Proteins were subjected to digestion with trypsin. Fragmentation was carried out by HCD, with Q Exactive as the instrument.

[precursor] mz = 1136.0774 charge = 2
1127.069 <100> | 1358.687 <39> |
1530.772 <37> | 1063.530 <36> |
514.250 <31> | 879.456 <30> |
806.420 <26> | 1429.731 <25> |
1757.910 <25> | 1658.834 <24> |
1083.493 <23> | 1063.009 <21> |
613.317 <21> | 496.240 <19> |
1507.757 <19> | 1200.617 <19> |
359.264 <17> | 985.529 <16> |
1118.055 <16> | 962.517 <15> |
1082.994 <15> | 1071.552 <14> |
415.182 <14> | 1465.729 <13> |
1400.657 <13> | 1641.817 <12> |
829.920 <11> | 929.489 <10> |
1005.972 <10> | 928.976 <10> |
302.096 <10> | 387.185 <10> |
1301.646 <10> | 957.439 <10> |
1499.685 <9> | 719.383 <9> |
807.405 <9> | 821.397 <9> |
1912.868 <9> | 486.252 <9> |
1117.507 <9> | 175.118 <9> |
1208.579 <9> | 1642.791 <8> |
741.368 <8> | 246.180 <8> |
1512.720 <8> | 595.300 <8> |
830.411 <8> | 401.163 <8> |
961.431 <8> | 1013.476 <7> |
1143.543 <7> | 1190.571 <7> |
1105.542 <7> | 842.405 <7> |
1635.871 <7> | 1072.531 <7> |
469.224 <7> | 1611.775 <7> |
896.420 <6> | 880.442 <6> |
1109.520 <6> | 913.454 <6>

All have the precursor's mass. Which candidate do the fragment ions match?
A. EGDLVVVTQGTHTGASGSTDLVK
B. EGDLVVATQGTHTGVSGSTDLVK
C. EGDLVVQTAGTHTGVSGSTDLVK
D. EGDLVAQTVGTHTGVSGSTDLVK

C, namely EGDLVVQTAGTHTGVSGSTDLVK. b and y ions that find a matching peak: 19 for A, 25 for B, 28 for C and 22 for D.

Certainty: 99%
Assigned peaks: y2 246.180; b3 302.096; y3 359.264; a4 387.185; b4 415.182; a5 486.252; b5-H2O 496.240; b5 514.250; b6-H2O 595.300; b6 613.317; y7 719.383; b7 741.368; y8 806.420; y17-NH3++ 821.397; y17++ 829.920; y18++ 879.456; b9-NH3 896.420; b9 913.454; y19++ 928.976; y10 962.517; y20++ 985.529; b21++ 1013.476; b22++ 1063.009; b11 1071.552; parent-H2O++ 1127.069; b12-H2O 1190.571; y12 1200.617; b12 1208.579; y13 1301.646; y14 1358.687; y15 1429.731; b15 1465.729; y16 1530.772; y17-NH3 1641.817; y17 1658.834; y18 1757.910; b20 1912.868